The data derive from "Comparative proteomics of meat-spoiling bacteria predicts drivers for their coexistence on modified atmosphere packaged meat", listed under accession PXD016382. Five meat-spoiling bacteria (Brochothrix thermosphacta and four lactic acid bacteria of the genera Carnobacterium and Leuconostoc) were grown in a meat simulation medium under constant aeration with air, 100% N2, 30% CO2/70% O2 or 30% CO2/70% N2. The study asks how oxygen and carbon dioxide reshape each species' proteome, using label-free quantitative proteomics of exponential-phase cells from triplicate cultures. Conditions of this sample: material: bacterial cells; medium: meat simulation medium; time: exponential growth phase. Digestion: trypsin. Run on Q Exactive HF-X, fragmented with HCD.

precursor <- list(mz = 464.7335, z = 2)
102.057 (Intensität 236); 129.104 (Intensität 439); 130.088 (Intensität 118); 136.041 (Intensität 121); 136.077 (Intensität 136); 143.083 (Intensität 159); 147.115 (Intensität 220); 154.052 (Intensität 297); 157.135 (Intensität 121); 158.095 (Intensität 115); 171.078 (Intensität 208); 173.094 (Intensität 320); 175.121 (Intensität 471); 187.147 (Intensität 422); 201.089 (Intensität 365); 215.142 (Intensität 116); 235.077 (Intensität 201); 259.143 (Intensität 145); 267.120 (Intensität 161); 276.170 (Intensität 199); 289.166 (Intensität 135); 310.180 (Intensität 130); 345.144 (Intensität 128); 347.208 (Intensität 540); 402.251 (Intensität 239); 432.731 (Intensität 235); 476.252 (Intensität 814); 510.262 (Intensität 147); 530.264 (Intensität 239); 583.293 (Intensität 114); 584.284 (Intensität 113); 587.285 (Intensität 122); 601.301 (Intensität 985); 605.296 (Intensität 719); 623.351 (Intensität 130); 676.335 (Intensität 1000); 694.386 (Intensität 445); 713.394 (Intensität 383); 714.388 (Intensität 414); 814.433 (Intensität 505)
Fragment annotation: 147.115 y1+, 310.180 y2+, 510.262 y4+, 623.351 y5+, 694.386 y6+, 235.077 b2+, 129.104 y1-H2O+, 130.088 y1-NH3+, 171.078 b2-CH4SO+, 432.731 precursor-CH4SO++, 102.057 E immonium, 136.077 Y immonium
Best candidate: SM(+15.99)AIEAYK (90%)
Mods: oxidation on M2 | Formula: C40H65N9O14S | Theoretical neutral mass: 927.4372 Da | Mass error: +16.4 ppm | Explained intensity: 22% | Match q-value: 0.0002 | Organism: Leuconostoc gelidum | Precursor neutral mass: 927.452 Da | Stretches of unproven order: S1-M2, E5-A6
Probable second peptide in the scan: KQASDAIAEEATR, 3+, precursor 463.91. Ions: 175.121 y1+, 276.170 y2+, 347.208 y3+, 476.252 y4+, 530.264 b5+, 601.301 b6+, 605.296 y5+, 676.335 y6+, 714.388 b7+